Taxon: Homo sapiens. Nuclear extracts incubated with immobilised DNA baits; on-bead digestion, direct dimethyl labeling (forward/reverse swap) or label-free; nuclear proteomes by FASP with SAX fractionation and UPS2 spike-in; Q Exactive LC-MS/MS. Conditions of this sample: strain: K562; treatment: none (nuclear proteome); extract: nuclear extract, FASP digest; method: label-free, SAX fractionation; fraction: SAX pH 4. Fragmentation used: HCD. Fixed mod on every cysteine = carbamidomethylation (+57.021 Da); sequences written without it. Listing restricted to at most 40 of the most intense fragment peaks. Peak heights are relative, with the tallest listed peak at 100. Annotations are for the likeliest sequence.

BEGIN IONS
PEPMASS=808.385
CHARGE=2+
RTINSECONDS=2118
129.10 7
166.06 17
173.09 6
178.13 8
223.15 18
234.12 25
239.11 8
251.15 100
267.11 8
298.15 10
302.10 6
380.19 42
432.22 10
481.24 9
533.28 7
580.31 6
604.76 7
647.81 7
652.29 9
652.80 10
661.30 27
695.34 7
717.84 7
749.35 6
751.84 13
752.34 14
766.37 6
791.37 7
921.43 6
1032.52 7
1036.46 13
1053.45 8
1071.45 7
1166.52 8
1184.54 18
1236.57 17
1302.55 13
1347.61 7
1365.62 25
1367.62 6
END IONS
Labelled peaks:
432.22	y3+
533.28	y4+
749.35	y6+
921.43	y8+
1036.46	y9+
1236.57	y11+
1365.62	y12+
751.84	y13++
251.15	b2+
380.19	b3+
481.24	b4+
580.31	b5+
695.34	b6+
766.37	b7+
1184.54	b11+
661.30	b12++
717.84	b13++
1347.61	y12-H2O+
1166.52	b11-H2O+
652.29	b12-H2O++
223.15	a2+
173.09	internal-AT
239.11	internal-TH
267.11	internal-HE
652.80	b12-H2O++ M+1
752.34	y13++ M+1
Top candidate: LHETVDATSETHIY
Probability correct: 99%
PTMs: none | Elemental formula: C70H106N18O26 | Intensity explained: 75% | Backbone bonds with an ion: 12 of 13 | Source protein: Cleavage and polyadenylation specificity factor subunit 2 (CPSF2, Q9P2I0) | Protein positions: 593-606 | Observed mass: 1614.755 Da | Residues whose order the peaks leave open: S9-E10